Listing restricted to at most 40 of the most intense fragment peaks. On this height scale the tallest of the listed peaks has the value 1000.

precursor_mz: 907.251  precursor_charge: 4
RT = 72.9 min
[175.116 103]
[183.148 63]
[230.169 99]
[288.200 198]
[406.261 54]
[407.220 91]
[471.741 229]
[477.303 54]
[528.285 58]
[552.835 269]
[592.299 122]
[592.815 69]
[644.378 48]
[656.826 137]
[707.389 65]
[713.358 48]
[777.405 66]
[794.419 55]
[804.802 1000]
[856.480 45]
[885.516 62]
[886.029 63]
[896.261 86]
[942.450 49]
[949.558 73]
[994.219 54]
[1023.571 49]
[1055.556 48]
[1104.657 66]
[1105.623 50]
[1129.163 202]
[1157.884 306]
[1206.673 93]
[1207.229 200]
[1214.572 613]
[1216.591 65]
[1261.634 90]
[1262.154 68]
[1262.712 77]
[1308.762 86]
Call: [+304.2071]-TATESFASDPILYRPVAVALDTK[+304.2071]GPEIR (90%)
Modified residues: a TMTpro tag on the N-terminus and a TMTpro tag on K23 | Monoisotopic mass: 3625.0012 Da | Intensity explained: 48% | Bonds covered: 9 of 27 | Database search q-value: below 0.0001 | Protein match: Pyruvate kinase PKM (PKM, P14618) | Location: 93-120 | Residues the ladder does not order: T3-E4, F6-D9, P10-R14, P15-D21, T22-E26
Identified fragments:
y1	175.116
y2	288.200
b1	406.261
b2	477.303
y7++	552.835
b4	707.389
b5	794.419
y19+++	804.802
y14++	885.516
y7	1104.657
b9	1214.572

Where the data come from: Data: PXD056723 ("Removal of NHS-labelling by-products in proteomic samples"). The study covers Homo sapiens and Bos taurus. Recorded for this sample: strain: Expi293; material: cell line tryptic peptides; treatment: Tris quench. Protein cleavage by trypsin. The spectra come from Orbitrap Ascend, and fragmentation was by HCD.